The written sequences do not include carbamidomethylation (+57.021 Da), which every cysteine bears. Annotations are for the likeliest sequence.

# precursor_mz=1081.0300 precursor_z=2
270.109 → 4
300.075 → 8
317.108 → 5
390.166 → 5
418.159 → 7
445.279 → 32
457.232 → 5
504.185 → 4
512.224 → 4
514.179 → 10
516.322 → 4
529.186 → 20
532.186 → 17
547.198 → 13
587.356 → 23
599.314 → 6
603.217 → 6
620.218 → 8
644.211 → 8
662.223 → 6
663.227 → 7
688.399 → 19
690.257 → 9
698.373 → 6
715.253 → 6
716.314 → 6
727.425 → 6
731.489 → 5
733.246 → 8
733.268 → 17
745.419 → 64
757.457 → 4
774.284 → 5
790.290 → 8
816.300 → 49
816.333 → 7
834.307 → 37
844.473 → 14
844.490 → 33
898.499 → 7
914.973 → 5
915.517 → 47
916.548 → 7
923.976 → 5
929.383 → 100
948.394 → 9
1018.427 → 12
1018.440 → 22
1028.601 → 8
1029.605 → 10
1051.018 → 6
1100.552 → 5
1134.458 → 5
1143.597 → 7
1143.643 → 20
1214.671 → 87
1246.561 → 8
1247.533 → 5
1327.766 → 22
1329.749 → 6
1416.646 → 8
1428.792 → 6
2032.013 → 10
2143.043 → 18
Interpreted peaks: y4 (445.279) | y5 (516.322) | y6 (587.356) | y7 (688.399) | y8 (745.419) | y9 (844.490) | y10 (915.517) | y11 (1028.601) | y12 (1143.643) | y13 (1214.671) | y14 (1327.766) | y15 (1428.792) | b3 (317.108) | b4 (418.159) | b5 (547.198) | b6 (662.223) | b7 (733.268) | b8 (834.307) | b10 (1018.427) | b12 (1246.561) | b14 (1416.646) | y10-NH3 (898.499) | b5-H2O (529.186) | b6-H2O (644.211) | b7-H2O (715.253) | b8-H2O (816.300) | b9-H2O (929.383) | y11 13C (1029.605)
Candidate sequences:
1. [Carbamyl]-SGETEDATIADLAVGTAAGQIK: fairly confident, 85%
2. other: doubtful, 15%
PTMs: carbamylation on the N-terminus; Calculated mass: 2160.0546 Da; Precursor error: -4.2 ppm; Bond coverage: 16 of 21; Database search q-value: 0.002; Protein match: Enolase (eno, P0A6Q1); Species: Escherichia coli; Precursor neutral mass: 2160.045 Da; Residues the ladder does not order: S1-E3, G19-K22

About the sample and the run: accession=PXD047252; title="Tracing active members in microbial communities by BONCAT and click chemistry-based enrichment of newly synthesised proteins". The study's record names Saccharomyces cerevisiae and Escherichia coli str. K-12 substr. W3110. Experimental condition: extract: newly synthesised protein eluate (amino acid-blocked streptavidin beads). Digest: trypsin. The instrument in this experiment was Bruker Daltonics timsTOF series.